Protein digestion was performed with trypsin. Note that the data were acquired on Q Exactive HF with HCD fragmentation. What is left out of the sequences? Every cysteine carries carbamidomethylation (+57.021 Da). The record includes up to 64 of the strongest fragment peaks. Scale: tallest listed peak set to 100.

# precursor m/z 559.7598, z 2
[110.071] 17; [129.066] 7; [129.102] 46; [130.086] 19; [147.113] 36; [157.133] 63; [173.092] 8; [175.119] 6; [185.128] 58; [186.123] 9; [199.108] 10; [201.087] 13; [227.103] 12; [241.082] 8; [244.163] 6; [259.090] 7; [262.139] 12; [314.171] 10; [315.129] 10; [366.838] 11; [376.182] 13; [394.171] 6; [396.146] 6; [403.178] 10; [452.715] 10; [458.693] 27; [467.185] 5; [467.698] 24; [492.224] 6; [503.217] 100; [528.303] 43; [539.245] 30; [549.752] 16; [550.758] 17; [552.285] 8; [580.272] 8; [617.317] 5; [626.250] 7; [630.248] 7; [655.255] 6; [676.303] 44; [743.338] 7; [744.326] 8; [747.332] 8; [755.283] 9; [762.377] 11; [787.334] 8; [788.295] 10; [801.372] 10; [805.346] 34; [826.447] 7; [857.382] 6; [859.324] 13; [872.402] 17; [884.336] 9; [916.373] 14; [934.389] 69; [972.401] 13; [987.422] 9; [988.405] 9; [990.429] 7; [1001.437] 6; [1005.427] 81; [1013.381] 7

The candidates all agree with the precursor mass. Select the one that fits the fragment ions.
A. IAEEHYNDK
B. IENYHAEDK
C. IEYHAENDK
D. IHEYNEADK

A

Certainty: 99%
Fragment ions: imm. H 110.07, y1-H2O 129.10, y1-NH3 130.09, y1 147.11, a2 157.13, AE-CO internal 173.09, b2 185.13, AE internal 201.09, EE-H2O internal 241.08, EE internal 259.09, y2 262.14, b3 314.17, y3 376.18, y6-H2O 2+ 394.17, y6 2+ 403.18, y7-H2O 2+ 458.69, AEEH internal 467.19, y7 2+ 467.70, y8 2+ 503.22, y4 539.25, parent-H2O 2+ 550.76, b5 580.27, y5 676.30, b6 743.34, y6-H2O 787.33, y6 805.35, b7 857.38, y7-H2O 916.37, y7 934.39, b8 972.40, y8-H2O 987.42, y8-NH3 988.41, y8 1005.43
Probably co-isolated: GSHSQEEEEQPEAGGCTHAAK [z=4] - b6 626.25, y8 801.37, y9 872.40, b8 884.34, b9 1013.38